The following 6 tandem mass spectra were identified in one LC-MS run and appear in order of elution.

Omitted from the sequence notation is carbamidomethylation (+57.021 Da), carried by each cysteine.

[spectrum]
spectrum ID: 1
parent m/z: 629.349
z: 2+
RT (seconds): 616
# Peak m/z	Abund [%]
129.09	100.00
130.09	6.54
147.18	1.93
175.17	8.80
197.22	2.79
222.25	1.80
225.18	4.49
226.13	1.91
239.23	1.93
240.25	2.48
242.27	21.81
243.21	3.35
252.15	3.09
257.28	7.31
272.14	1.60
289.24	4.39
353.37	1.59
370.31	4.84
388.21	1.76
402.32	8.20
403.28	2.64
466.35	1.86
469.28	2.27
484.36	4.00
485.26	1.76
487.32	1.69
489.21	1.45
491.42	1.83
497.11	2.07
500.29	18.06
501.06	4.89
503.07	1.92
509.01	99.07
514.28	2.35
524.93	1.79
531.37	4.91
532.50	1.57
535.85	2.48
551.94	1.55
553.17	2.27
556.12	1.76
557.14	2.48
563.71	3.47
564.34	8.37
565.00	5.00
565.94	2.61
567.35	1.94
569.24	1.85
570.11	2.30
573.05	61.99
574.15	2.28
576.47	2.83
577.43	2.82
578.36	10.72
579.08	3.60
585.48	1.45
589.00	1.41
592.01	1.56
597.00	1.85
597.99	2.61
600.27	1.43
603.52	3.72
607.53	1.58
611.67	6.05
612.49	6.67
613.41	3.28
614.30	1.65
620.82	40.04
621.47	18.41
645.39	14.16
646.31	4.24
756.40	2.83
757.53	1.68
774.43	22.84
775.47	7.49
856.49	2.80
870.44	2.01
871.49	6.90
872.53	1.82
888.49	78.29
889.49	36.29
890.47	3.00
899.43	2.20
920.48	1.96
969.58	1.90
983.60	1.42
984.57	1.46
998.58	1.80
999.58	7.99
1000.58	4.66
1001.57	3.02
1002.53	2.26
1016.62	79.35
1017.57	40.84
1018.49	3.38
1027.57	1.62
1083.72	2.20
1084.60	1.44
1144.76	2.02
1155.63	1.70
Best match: LKKNENELNR (confidence 99%)
Fragment assignments: y1 at 175.17; b2-NH3 at 225.18; b2 at 242.27; y2 at 289.24; b3 at 370.31; y3 at 402.32; y3 isotope at 403.28; b4 at 484.36; b4 isotope at 485.26; y8^2+ at 509.01; y4-NH3 at 514.28; y4 at 531.37; y4 isotope at 532.50; y9^2+ at 573.05; b5 at 613.41; b5 isotope at 614.30; parent-H2O^2+ at 620.82; y5 at 645.39; y5 isotope at 646.31; y6-H2O at 756.40; y6-H2O isotope at 757.53; y6 at 774.43; y6 isotope at 775.47; b7 at 856.49; y7-H2O at 870.44; y7-NH3 at 871.49; y7-NH3 isotope at 872.53; y7 at 888.49; y7 isotope at 889.49; y8-NH3 at 999.58; y8-NH3 isotope at 1000.58; y8 at 1016.62; y8 isotope at 1017.57; b9 at 1083.72; b9 isotope at 1084.60; y9 at 1144.76

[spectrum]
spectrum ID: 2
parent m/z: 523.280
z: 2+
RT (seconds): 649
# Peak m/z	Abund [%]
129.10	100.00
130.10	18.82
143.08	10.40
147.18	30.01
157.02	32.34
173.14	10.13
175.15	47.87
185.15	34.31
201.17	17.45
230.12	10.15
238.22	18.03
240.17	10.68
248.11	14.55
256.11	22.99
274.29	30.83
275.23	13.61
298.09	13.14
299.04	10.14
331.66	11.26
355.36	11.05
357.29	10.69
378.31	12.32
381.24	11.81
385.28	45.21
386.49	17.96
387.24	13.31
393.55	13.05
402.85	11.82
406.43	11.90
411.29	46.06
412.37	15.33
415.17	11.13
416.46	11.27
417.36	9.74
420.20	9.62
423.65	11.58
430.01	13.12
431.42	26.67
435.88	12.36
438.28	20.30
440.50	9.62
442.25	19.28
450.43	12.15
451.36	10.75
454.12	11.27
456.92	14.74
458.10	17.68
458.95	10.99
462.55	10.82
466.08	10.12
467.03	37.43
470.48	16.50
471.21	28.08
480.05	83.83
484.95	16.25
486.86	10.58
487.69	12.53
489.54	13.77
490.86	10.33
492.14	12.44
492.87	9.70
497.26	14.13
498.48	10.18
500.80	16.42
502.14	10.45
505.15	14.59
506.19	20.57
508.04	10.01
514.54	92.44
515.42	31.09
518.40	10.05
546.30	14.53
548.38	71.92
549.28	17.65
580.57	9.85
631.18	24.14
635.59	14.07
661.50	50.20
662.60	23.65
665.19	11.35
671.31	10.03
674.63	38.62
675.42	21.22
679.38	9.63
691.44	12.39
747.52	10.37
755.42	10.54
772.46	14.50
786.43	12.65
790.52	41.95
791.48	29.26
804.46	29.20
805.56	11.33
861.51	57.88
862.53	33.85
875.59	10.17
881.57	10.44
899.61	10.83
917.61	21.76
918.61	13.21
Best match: SPAEIHHVR (confidence 99%)
Fragment assignments: a2 at 157.02; y1 at 175.15; b2 at 185.15; b3-H2O at 238.22; b3 at 256.11; y2 at 274.29; b4 at 385.28; y3 at 411.29; y3 isotope at 412.37; y8^2+ at 480.05; parent-H2O^2+ at 514.54; y4 at 548.38; y4 isotope at 549.28; y5 at 661.50; y5 isotope at 662.60; b7 at 772.46; y6 at 790.52; y7 at 861.51; y7 isotope at 862.53

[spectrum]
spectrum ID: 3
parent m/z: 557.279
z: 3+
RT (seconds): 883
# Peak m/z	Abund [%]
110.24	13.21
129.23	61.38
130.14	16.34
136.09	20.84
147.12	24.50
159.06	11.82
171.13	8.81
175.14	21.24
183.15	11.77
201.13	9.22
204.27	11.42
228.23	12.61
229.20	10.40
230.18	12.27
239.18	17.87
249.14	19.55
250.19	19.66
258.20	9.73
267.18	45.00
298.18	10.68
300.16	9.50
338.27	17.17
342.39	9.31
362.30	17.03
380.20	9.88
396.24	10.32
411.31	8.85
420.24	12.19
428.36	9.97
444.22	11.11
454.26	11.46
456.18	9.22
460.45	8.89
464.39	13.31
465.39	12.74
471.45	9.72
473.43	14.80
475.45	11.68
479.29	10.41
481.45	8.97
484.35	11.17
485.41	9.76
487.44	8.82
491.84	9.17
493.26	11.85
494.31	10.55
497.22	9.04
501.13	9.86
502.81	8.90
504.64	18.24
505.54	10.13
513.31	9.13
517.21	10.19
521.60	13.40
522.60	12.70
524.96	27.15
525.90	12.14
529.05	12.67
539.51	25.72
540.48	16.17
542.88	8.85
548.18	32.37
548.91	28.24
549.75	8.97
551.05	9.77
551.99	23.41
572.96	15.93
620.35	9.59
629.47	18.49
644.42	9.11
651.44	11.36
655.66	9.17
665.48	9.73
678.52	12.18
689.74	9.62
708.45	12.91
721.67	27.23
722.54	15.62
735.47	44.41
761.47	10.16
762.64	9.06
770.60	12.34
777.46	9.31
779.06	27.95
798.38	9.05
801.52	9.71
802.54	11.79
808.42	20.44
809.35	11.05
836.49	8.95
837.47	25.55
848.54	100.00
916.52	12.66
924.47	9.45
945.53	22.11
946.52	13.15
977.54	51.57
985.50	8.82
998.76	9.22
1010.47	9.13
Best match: INNALAQHSTSETQR (confidence 99%)
Fragment assignments: Imm-H at 110.24; y1 at 175.14; b2 at 228.23; y4^2+ at 267.18; y8^2+ at 473.43; b9^2+ at 475.45; y10^2+ at 572.96; y5 at 620.35; y11^2+ at 629.47; y14^2+ at 779.06; y7 at 808.42; y7 isotope at 809.35; y8 at 945.53; y8 isotope at 946.52

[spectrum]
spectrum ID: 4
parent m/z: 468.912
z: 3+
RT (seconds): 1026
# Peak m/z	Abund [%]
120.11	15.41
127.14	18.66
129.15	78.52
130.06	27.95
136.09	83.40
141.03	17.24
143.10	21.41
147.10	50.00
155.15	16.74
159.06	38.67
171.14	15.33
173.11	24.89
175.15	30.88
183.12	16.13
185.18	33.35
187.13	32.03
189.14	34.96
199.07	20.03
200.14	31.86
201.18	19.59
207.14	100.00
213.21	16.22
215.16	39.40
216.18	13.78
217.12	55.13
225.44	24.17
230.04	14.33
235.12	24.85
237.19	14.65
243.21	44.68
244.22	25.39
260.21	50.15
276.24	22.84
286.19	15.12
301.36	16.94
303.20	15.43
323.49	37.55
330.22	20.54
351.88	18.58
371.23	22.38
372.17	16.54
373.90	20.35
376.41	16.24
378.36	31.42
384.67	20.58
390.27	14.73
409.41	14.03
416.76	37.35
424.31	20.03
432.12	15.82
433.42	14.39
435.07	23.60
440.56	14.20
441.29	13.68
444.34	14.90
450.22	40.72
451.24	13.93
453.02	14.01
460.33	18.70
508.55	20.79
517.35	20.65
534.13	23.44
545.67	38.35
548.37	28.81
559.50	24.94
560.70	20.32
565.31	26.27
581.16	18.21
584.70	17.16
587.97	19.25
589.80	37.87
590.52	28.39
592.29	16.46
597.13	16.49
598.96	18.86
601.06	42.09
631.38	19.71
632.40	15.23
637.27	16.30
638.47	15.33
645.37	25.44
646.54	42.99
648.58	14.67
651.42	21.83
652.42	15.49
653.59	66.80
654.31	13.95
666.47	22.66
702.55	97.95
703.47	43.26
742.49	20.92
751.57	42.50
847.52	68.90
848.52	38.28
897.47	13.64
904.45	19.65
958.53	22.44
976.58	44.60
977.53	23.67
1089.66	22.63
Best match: VSELESENKELK (confidence 99%)
Fragment assignments: y1-H2O at 129.15; y1 at 147.10; a2 at 159.06; b2 at 187.13; y2 at 260.21; b6^2+ at 323.49; y3-H2O at 371.23; y7^2+ at 424.31; y4 at 517.35; y9^2+ at 545.67; y5 at 631.38; b6 at 645.37; y11^2+ at 653.59; y7 at 847.52; y7 isotope at 848.52; y8 at 976.58; y8 isotope at 977.53; y9 at 1089.66

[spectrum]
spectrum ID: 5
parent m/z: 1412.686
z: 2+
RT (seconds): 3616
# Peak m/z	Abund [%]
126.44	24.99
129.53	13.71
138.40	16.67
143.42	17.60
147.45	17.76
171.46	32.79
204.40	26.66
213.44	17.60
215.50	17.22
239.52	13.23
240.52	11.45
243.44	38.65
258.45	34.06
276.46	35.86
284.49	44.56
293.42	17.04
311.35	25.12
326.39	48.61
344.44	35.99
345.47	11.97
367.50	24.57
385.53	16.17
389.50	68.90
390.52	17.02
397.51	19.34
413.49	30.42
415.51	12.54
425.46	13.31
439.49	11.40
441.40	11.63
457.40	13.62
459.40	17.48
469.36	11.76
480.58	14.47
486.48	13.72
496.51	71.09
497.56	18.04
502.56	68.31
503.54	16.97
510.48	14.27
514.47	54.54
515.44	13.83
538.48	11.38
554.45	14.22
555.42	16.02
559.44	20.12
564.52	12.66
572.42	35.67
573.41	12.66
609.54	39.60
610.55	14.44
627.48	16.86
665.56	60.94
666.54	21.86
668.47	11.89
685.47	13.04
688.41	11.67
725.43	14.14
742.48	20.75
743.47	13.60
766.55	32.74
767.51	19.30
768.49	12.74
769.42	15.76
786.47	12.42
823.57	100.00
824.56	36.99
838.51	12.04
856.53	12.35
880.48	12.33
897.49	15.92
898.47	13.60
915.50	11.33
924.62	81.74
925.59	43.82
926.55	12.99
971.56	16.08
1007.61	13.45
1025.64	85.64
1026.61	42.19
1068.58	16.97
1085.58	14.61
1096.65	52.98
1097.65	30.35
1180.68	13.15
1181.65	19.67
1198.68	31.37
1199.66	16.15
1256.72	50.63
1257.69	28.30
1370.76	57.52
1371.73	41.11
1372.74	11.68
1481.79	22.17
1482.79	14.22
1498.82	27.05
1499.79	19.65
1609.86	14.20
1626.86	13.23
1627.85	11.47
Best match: AVLETIDNDNLQQNCATTGTYLLEK (confidence 99%)
Fragment assignments: a2 at 143.42; y1 at 147.45; b2 at 171.46; y2 at 276.46; b3 at 284.49; y3 at 389.50; y3 isotope at 390.52; b4 at 413.49; a5 at 486.48; b5-H2O at 496.51; b5-H2O isotope at 497.56; y4 at 502.56; y4 isotope at 503.54; b5 at 514.47; b5 isotope at 515.44; b6-H2O at 609.54; b6-H2O isotope at 610.55; b6 at 627.48; y5 at 665.56; y5 isotope at 666.54; b7 at 742.48; y6 at 766.55; y6 isotope at 767.51; y7 at 823.57; y7 isotope at 824.56; b8-H2O at 838.51; b8 at 856.53; y8 at 924.62; y8 isotope at 925.59; b9 at 971.56; y9-H2O at 1007.61; y9 at 1025.64; y9 isotope at 1026.61; b10-NH3 at 1068.58; b10 at 1085.58; y10 at 1096.65; y10 isotope at 1097.65; b11-H2O at 1180.68; b11-NH3 at 1181.65; b11 at 1198.68; b11 isotope at 1199.66; y11 at 1256.72; y11 isotope at 1257.69; y12 at 1370.76; y12 isotope at 1371.73; y13-NH3 at 1481.79; y13-NH3 isotope at 1482.79; y13 at 1498.82; y13 isotope at 1499.79; y14-NH3 at 1609.86; y14 at 1626.86; y14 isotope at 1627.85

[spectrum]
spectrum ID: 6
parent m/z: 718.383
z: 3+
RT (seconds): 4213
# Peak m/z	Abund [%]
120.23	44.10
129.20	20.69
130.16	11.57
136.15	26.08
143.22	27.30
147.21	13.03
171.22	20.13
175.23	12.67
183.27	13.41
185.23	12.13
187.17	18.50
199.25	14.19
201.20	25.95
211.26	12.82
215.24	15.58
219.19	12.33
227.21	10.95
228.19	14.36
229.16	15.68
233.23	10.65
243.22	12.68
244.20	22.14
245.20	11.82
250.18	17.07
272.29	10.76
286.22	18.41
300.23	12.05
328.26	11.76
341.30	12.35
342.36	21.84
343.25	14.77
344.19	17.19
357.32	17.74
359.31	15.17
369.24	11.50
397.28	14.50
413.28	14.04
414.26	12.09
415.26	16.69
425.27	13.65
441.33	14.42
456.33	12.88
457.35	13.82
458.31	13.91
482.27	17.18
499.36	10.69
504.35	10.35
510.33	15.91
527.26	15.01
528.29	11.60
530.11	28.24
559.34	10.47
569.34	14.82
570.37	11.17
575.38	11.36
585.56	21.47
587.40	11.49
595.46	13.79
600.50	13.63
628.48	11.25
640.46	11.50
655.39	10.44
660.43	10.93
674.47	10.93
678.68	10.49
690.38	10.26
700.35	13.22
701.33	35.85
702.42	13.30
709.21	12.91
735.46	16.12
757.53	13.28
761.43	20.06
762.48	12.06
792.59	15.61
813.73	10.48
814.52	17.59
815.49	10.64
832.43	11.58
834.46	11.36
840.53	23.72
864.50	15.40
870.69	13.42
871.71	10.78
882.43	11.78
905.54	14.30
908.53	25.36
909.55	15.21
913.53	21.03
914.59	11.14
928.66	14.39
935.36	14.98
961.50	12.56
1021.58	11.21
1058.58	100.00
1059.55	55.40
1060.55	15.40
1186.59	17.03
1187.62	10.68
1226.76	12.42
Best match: GLENILLDVQPFINSSHTR (confidence 99%)
Fragment assignments: Imm-F at 120.23; b2 at 171.22; y1 at 175.23; b3 at 300.23; y3 at 413.28; y4-H2O at 482.27; b5-NH3 at 510.33; b5 at 527.26; y5-H2O at 569.34; y5 at 587.40; b6 at 640.46; y6 at 701.33; y6 isotope at 702.42; b7-H2O at 735.46; y13^2+ at 757.53; a8 at 840.53; y15^2+ at 870.69; y8 at 961.50; y9 at 1058.58; y9 isotope at 1059.55; y10 at 1186.59; y10 isotope at 1187.62

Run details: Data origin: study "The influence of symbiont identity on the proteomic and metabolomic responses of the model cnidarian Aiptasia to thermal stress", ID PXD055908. Sample origin: Exaiptasia diaphana. Host fraction separated from symbionts by centrifugation, freeze-dried; proteins from metabolite-extraction pellet by filter-aided prep (SDC, reduction, alkylation, trypsin), C18 desalting; nanoLC C18 gradient, Orbitrap Fusion Lumos DDA top-20 HCD, ion-trap MS2. Sample details: material: host tissue fraction (symbionts removed). Enzymatic digestion was performed using trypsin. Acquired on Orbitrap Fusion Lumos with HCD. Low-resolution MS/MS; allow 0.5 m/z on fragment masses.